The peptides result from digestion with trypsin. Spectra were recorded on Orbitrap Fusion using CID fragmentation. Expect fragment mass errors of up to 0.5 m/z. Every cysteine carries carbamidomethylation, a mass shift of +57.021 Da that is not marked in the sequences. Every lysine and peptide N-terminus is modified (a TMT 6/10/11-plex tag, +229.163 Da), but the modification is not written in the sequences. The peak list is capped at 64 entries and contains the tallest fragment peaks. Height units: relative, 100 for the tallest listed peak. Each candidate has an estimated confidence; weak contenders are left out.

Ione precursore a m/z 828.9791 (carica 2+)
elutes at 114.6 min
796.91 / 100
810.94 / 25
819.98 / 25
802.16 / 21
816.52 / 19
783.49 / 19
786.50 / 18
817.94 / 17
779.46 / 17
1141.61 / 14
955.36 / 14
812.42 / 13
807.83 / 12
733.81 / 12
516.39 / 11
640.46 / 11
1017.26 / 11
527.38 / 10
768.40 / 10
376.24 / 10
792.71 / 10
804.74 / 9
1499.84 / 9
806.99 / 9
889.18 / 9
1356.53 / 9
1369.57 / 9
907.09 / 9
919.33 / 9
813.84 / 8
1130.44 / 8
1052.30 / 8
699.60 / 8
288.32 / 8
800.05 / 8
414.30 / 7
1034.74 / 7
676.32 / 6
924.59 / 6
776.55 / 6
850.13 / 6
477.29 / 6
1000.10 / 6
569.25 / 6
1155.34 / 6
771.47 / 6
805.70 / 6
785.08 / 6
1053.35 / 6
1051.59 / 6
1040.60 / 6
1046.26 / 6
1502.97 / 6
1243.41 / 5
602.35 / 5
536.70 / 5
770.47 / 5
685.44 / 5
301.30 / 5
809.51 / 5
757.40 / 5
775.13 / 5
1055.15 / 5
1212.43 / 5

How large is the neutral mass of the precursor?
The expression (m/z − 1.00728) × 2 evaluates to 1655.944 Da.

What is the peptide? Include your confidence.
ALLIQGSNDVEIR (confidence 0.99)

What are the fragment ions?
y2 (288.32), y4 (516.39), y8 (889.18), y9 (1017.26), y10 (1130.44), y12 (1356.53), b1 (301.30), b2 (414.30), b3 (527.38), b4 (640.46), b5 (768.40), b9 (1141.61), b11 (1369.57), precursor-H2O^2+ (819.98)

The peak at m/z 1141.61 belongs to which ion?
Identity of m/z 1141.61: b9 - the first 9 residues (ALLIQGSND), charge 1+.

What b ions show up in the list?
b1, b2, b3, b4, b5, b9 and b11.

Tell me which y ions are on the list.
y2, y4, y8, y9, y10 and y12.

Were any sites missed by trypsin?
None present.